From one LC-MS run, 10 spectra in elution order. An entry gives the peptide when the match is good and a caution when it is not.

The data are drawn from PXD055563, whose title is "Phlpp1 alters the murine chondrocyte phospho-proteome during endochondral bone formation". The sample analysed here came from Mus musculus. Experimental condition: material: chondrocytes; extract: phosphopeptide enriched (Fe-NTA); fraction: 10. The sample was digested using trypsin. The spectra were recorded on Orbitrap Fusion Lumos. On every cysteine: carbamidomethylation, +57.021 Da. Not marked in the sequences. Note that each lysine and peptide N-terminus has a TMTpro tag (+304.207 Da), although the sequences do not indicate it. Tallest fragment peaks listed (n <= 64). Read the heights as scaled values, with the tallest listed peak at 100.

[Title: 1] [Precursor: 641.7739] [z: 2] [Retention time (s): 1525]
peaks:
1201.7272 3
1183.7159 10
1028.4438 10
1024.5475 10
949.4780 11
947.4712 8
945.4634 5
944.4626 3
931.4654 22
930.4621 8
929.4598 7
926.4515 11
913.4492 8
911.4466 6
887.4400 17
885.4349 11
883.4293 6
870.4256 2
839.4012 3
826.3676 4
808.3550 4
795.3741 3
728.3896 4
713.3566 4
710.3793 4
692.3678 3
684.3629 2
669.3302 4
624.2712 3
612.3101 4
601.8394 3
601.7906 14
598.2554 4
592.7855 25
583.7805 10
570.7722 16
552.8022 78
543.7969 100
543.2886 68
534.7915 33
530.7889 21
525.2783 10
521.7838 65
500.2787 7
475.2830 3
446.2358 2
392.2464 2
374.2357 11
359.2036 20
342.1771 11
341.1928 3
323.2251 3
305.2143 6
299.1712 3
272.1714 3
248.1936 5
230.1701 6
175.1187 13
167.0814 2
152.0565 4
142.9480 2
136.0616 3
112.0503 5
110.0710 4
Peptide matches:
1. S(ph)TS(ph)PSPSR (confidence 0.80)
2. ST(ph)S(ph)PSPSR (confidence 0.15)
Same sequence; the site is what is uncertain.
Marked peaks (first sequence): y1 at 175.1187 | intact tag at 305.2143 | y3-H2O at 341.1928 | y3-NH3 at 342.1771 | y3 at 359.2036 | y4 at 446.2358 | b2-H3PO4 at 475.2830 | y5-H2O at 525.2783 | y5 at 543.2886 | p-H3PO4^2+ at 592.7855 | y6-H3PO4 at 612.3101 | y7-H3PO4 at 713.3566 | b5-H3PO4 at 826.3676

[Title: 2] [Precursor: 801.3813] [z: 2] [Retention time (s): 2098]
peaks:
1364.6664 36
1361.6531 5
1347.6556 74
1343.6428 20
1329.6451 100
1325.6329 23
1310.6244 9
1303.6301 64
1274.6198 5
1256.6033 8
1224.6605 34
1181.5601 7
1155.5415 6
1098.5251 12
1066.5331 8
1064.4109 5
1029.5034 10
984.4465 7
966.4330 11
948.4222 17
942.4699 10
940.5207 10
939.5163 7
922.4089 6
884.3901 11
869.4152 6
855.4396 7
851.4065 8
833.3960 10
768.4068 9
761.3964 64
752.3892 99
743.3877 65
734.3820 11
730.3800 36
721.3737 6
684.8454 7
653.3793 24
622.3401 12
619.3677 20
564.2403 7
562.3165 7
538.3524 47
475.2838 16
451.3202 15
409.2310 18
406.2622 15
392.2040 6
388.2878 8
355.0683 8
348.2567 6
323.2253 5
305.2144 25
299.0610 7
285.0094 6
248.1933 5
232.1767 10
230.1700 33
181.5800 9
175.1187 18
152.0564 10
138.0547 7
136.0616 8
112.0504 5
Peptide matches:
1. TS(ph)SSSDDSK (confidence 0.95)
Marked peaks: intact tag at 305.2144 | b1 at 406.2622 | y1 at 451.3202 | b2-H3PO4 at 475.2838 | y2 at 538.3524 | b3-H3PO4 at 562.3165 | y3 at 653.3793 | p-H3PO4^2+ at 752.3892 | y4 at 768.4068 | b6-H3PO4 at 851.4065 | y5 at 855.4396 | y6 at 942.4699 | b7-H3PO4 at 966.4330 | y7 at 1029.5034 | b7 at 1064.4109 | y8-H3PO4 at 1098.5251

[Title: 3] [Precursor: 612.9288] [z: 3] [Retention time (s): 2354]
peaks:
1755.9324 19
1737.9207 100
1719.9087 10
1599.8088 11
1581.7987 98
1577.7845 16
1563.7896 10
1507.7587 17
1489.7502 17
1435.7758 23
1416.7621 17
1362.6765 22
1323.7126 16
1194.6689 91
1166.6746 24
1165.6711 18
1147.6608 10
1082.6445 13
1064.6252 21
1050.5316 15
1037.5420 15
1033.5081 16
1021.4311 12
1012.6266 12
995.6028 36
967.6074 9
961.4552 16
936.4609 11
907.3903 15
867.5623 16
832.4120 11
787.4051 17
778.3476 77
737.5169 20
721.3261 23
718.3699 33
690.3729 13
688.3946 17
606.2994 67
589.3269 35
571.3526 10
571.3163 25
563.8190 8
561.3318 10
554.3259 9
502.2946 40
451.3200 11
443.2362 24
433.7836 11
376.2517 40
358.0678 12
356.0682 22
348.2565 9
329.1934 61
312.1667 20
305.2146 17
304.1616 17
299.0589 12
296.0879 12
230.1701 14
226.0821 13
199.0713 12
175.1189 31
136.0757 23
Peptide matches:
1. AS(ph)GSENEGDYNPGR (confidence 0.70)
2. ASGS(ph)ENEGDYNPGR (confidence 0.30)
Same sequence; the site is what is uncertain.
Marked peaks (first sequence): immonium Y at 136.0757 | y1 at 175.1189 | intact tag at 305.2146 | y3-NH3 at 312.1667 | y3 at 329.1934 | a1 at 348.2565 | b1 at 376.2517 | y4 at 443.2362 | b3-H3PO4 at 502.2946 | b4-H3PO4 at 589.3269 | y5 at 606.2994 | b5-H3PO4 at 718.3699 | y6 at 721.3261 | y7 at 778.3476 | b6-H3PO4 at 832.4120 | y8 at 907.3903 | b7-H3PO4 at 961.4552 | y9 at 1021.4311

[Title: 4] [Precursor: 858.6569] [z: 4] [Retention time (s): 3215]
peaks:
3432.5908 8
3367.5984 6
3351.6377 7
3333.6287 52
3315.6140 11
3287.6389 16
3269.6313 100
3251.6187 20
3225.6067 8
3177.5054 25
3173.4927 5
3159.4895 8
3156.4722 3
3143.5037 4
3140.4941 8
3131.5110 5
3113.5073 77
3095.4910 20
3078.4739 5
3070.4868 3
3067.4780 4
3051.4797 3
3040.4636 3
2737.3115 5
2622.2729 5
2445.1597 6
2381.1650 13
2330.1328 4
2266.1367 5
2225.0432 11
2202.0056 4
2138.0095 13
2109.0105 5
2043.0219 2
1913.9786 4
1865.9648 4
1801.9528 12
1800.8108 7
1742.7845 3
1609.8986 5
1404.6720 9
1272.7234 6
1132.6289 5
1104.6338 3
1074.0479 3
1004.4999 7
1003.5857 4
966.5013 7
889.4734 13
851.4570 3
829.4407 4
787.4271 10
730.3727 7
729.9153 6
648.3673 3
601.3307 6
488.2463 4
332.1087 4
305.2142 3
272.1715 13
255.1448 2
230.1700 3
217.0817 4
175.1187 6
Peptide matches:
1. VETVNREPLTM(ox)HSDREDDTAS(ph)ISTATR (confidence 0.55)
2. VETVNREPLTM(ox)HSDREDDT(ph)ASISTATR (confidence 0.30)
Same sequence; the site is what is uncertain.
Marked peaks (first sequence): y1 at 175.1187 | intact tag at 305.2142 | y6 at 648.3673 | y9-H3PO4 at 889.4734 | b6 at 1003.5857 | y10-H3PO4 at 1004.4999 | a7 at 1104.6338 | b7 at 1132.6289 | y13-H3PO4 at 1404.6720 | b14-CH4SO at 1865.9648 | y20-H3PO4 at 2202.0056 | b17-CH4SO at 2266.1367 | b17 at 2330.1328 | b18-CH4SO at 2381.1650 | b18 at 2445.1597 | b25 at 3156.4722

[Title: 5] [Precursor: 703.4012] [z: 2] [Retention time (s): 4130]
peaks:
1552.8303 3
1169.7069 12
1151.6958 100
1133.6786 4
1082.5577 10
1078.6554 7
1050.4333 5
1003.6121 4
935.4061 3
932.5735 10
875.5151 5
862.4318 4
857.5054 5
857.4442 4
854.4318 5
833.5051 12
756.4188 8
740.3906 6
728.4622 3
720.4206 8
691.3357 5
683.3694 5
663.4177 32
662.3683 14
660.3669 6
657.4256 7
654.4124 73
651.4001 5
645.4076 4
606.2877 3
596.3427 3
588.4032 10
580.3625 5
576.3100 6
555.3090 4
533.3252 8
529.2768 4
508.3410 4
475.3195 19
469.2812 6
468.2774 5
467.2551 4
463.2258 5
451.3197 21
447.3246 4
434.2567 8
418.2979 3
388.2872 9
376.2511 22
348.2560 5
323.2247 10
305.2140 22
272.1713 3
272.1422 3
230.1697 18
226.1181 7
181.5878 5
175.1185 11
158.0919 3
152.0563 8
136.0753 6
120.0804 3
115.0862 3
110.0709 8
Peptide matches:
1. AVLS(ph)AEK (confidence 0.99)
Marked peaks: intact tag at 305.2140 | a1 at 348.2560 | b1 at 376.2511 | a2 at 447.3246 | y1 at 451.3197 | b2 at 475.3195 | y2 at 580.3625 | b3 at 588.4032 | y3 at 651.4001 | p-H3PO4^2+ at 654.4124 | b4-H3PO4 at 657.4256 | y4-H3PO4 at 720.4206 | b5-H3PO4 at 728.4622 | y5-H3PO4 at 833.5051 | b6-H3PO4 at 857.5054 | y6-H3PO4 at 932.5735

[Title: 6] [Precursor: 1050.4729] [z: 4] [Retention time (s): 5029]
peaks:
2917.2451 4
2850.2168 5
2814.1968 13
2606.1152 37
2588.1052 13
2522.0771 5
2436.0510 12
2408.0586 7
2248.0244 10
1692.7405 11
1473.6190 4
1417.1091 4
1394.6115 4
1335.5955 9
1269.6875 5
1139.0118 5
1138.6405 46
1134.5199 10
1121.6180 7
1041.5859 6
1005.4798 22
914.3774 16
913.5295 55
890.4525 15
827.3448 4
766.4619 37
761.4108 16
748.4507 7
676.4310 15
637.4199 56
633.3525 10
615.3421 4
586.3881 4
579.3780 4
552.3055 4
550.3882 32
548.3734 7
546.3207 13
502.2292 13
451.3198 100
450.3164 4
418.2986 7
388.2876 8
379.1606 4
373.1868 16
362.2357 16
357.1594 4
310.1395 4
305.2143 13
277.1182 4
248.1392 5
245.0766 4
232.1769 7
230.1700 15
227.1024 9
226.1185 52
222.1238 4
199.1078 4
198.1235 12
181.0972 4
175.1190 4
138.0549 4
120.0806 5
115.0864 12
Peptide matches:
1. GPSSQEDESGGLEDSPDRGACST(ph)PEMPQFESVK (confidence 0.60)
2. GPSSQEDESGGLEDS(ph)PDRGACSTPEMPQFESVK (confidence 0.25)
3. GPSSQEDESGGLEDSPDRGACS(ph)TPEMPQFESVK (confidence 0.15)
Same sequence; the site is what is uncertain.
Marked peaks (first sequence): immonium F at 120.0806 | internal-PQ-CO at 198.1235 | internal-PE-CO at 199.1078 | internal-PQ at 226.1185 | internal-PE at 227.1024 | internal-ED at 245.0766 | internal-FE at 277.1182 | intact tag at 305.2143 | internal-MPQ at 357.1594 | b1 at 362.2357 | internal-PQF at 373.1868 | y1 at 451.3198 | internal-PQFE at 502.2292 | b3 at 546.3207 | y2 at 550.3882 | b4-H2O at 615.3421 | b4 at 633.3525 | y3 at 637.4199 | y4-H2O at 748.4507 | b5 at 761.4108 | y4 at 766.4619 | b6 at 890.4525 | y5 at 913.5295 | b7 at 1005.4798 | y6 at 1041.5859 | y7-NH3 at 1121.6180 | b8 at 1134.5199 | y7 at 1138.6405 | y8 at 1269.6875 | b11 at 1335.5955 | b14 at 1692.7405 | a21 at 2408.0586 | b21 at 2436.0510 | b23-H3PO4 at 2606.1152

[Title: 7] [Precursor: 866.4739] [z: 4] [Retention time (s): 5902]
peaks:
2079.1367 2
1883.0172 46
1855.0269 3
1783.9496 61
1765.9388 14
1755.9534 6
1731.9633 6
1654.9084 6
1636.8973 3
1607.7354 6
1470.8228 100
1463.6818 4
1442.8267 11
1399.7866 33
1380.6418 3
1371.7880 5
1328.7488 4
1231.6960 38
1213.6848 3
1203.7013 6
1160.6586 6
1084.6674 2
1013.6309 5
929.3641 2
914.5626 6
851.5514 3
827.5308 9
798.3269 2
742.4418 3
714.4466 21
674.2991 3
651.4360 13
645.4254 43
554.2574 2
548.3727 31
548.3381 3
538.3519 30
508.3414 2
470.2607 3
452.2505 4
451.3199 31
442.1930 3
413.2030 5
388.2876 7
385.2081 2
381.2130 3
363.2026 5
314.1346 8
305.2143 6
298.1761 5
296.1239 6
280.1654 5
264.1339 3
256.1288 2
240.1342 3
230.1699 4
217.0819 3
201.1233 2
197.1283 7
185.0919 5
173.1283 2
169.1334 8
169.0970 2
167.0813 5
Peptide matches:
1. LREELQSAPAAPSEVPVTTAVSLS(ph)PPK (confidence 0.99)
Marked peaks: internal-PS-H2O at 167.0813 | internal-AP at 169.0970 | internal-VP-CO at 169.1334 | internal-VT-CO at 173.1283 | internal-PS at 185.0919 | internal-VP at 197.1283 | internal-VT at 201.1233 | internal-SE at 217.0819 | internal-APA at 240.1342 | internal-SAP at 256.1288 | internal-PVT-H2O at 280.1654 | internal-PSE-H2O at 296.1239 | internal-PVT at 298.1761 | intact tag at 305.2143 | internal-PSE at 314.1346 | internal-PSEV at 413.2030 | y1 at 451.3199 | internal-PVTTA at 470.2607 | y2 at 548.3727 | y3 at 645.4254 | y4-H3PO4 at 714.4466 | y5-H3PO4 at 827.5308 | y6-H3PO4 at 914.5626 | y7-H3PO4 at 1013.6309 | y8-H3PO4 at 1084.6674 | b7 at 1160.6586 | a8 at 1203.7013 | b8-H2O at 1213.6848 | b8 at 1231.6960 | b9 at 1328.7488 | a10 at 1371.7880 | b10 at 1399.7866 | a11 at 1442.8267 | b11 at 1470.8228 | b13-H2O at 1636.8973 | b13 at 1654.9084 | a14 at 1755.9534 | b14-H2O at 1765.9388 | b14 at 1783.9496 | a15 at 1855.0269 | b15 at 1883.0172 | b17 at 2079.1367

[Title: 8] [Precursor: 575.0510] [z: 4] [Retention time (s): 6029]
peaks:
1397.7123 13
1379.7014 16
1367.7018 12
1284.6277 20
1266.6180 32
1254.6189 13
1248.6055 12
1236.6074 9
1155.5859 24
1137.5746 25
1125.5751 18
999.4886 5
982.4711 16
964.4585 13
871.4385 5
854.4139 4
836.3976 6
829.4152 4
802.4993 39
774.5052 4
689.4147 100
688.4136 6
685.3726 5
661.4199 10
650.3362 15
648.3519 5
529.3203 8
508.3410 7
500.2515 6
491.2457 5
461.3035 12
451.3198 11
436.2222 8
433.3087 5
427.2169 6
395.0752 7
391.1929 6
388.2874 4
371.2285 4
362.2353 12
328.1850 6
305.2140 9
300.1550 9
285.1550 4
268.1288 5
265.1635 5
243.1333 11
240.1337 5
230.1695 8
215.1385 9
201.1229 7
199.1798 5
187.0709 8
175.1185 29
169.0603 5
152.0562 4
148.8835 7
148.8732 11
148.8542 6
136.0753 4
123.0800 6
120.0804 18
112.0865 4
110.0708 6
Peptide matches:
1. GVDLLLEGVQGESS(ph)PTRR (confidence 0.80)
2. GVDLLLEGVQGES(ph)SPTRR (confidence 0.20)
Same sequence; the site is what is uncertain.
Marked peaks (first sequence): immonium R-NH3 at 112.0865 | internal-EG-H2O at 169.0603 | y1 at 175.1185 | internal-EG at 187.0709 | internal-LE-CO at 215.1385 | internal-LE at 243.1333 | y4^2+ at 265.1635 | internal-GVQ at 285.1550 | internal-LEG at 300.1550 | intact tag at 305.2140 | internal-VDL at 328.1850 | b1 at 362.2353 | a2 at 433.3087 | y8-H3PO4^2+ at 436.2222 | b2 at 461.3035 | y9-H3PO4^2+ at 500.2515 | y4 at 529.3203 | a4 at 661.4199 | y6-H3PO4 at 685.3726 | b4 at 689.4147 | a5 at 774.5052 | b5 at 802.4993 | y8-H3PO4 at 871.4385 | y9-H3PO4 at 999.4886 | y11-H3PO4 at 1155.5859 | y12-H3PO4 at 1284.6277 | y13-H3PO4 at 1397.7123

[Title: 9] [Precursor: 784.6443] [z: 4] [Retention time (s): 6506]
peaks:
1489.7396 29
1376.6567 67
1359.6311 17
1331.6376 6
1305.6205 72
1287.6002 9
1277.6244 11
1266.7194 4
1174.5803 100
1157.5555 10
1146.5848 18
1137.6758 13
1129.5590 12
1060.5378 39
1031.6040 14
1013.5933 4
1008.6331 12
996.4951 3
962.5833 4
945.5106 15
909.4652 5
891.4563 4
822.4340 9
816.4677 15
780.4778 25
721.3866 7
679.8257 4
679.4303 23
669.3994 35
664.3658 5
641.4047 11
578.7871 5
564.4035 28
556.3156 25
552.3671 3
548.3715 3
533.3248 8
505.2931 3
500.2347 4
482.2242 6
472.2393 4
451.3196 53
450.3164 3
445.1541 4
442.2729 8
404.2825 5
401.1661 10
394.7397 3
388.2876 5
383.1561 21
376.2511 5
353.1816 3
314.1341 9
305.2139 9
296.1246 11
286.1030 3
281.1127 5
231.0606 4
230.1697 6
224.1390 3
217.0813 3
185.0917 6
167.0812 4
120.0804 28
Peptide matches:
1. HNLFEDNMALPSESVSS(ph)LTDLK (confidence 0.40)
2. HNLFEDNMALPSESVS(ph)SLTDLK (confidence 0.25)
3. HNLFEDNMALPSES(ph)VSSLTDLK (confidence 0.20)
4. HNLFEDNMALPS(ph)ESVSSLTDLK (confidence 0.15)
Same sequence; the site is what is uncertain.
Marked peaks (first sequence): immonium F at 120.0804 | internal-PS-H2O at 167.0812 | internal-PS at 185.0917 | internal-SE at 217.0813 | internal-PSE-H2O at 296.1246 | intact tag at 305.2139 | internal-PSE at 314.1341 | internal-PSES at 401.1661 | b1 at 442.2729 | y1 at 451.3196 | internal-PSESV at 500.2347 | b2 at 556.3156 | y2 at 564.4035 | b7-H2O^2+ at 578.7871 | a3 at 641.4047 | b3 at 669.3994 | y3 at 679.4303 | b9-H2O^2+ at 679.8257 | y4 at 780.4778 | b4 at 816.4677 | b5 at 945.5106 | y6-H3PO4 at 962.5833 | b6 at 1060.5378 | b18-H3PO4^2+ at 1129.5590 | a7 at 1146.5848 | b7-NH3 at 1157.5555 | b7 at 1174.5803 | a8 at 1277.6244 | b8-H2O at 1287.6002 | b8 at 1305.6205 | b9-NH3 at 1359.6311 | b9 at 1376.6567 | b10 at 1489.7396

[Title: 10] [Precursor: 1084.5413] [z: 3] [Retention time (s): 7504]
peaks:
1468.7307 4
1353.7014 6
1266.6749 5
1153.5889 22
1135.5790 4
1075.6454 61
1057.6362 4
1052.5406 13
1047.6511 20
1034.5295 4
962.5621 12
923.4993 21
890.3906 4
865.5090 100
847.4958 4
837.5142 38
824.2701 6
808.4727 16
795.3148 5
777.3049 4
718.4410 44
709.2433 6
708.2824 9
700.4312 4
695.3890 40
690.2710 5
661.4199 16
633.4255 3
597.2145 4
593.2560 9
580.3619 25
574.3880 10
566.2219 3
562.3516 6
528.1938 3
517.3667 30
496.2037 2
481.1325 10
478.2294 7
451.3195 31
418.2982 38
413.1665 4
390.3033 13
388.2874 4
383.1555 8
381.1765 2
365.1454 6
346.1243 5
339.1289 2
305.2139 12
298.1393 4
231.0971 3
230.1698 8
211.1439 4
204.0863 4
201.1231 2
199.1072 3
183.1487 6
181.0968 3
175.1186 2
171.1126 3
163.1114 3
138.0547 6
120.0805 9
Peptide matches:
1. LVGSGFPLPTS(ph)DLDDSLTEDIDEK (confidence 0.60)
2. LVGSGFPLPT(ph)SDLDDSLTEDIDEK (confidence 0.35)
Same sequence; the site is what is uncertain.
Marked peaks (first sequence): immonium F at 120.0805 | internal-PT-CO at 171.1126 | internal-PT-H2O at 181.0968 | internal-PL-CO at 183.1487 | internal-PT at 199.1072 | internal-SL at 201.1231 | internal-PL at 211.1439 | internal-TE at 231.0971 | intact tag at 305.2139 | internal-TED at 346.1243 | a1 at 390.3033 | b1 at 418.2982 | y1 at 451.3195 | internal-PTS(ph)D at 481.1325 | b2 at 517.3667 | y2-H2O at 562.3516 | b3 at 574.3880 | y2 at 580.3619 | a4 at 633.4255 | b4 at 661.4199 | y3 at 695.3890 | b5-H2O at 700.4312 | internal-PTS(ph)DLD at 709.2433 | b5 at 718.4410 | y4 at 808.4727 | a6 at 837.5142 | b6-H2O at 847.4958 | b6 at 865.5090 | y5 at 923.4993 | b7 at 962.5621 | y6-H2O at 1034.5295 | a8 at 1047.6511 | y6 at 1052.5406 | b8-H2O at 1057.6362 | b8 at 1075.6454 | y7-H2O at 1135.5790 | y7 at 1153.5889 | y8 at 1266.6749 | y9 at 1353.7014 | y10 at 1468.7307